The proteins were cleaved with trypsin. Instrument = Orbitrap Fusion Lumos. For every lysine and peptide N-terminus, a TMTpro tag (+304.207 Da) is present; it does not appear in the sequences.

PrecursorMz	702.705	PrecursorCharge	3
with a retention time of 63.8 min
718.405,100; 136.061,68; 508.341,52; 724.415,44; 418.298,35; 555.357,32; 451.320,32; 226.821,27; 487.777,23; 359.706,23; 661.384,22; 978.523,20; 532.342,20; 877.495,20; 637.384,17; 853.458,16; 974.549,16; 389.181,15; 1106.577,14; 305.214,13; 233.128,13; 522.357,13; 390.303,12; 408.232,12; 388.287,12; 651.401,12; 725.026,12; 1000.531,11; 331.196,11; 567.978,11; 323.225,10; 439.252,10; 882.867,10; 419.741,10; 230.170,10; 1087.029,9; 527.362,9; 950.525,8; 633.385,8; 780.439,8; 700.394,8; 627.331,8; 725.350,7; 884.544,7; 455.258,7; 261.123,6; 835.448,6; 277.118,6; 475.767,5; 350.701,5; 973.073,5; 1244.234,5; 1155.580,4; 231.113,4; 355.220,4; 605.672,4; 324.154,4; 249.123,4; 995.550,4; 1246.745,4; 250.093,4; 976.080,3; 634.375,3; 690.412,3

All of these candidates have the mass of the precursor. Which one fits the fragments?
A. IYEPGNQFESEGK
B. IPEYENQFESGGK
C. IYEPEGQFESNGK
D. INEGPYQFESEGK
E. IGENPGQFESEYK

Selected: D, INEGPYQFESEGK.

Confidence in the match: 99%
Ions assigned: 451.320 is y1, 508.341 is y2, 637.384 is y3, 724.415 is y4, 853.458 is y5, 1000.531 is y6, 418.298 is b1, 532.342 is b2, 661.384 is b3, 718.405 is b4, 978.523 is b6, 1106.577 is b7, 835.448 is y5-H2O, 700.394 is b4-H2O, 390.303 is a1, 633.385 is a3, 690.412 is a4, 950.525 is a6, 233.128 is int PY-CO, 249.123 is int FE-CO, 261.123 is int PY, 277.118 is int FE, 389.181 is int PYQ, 305.214 is cleaved tag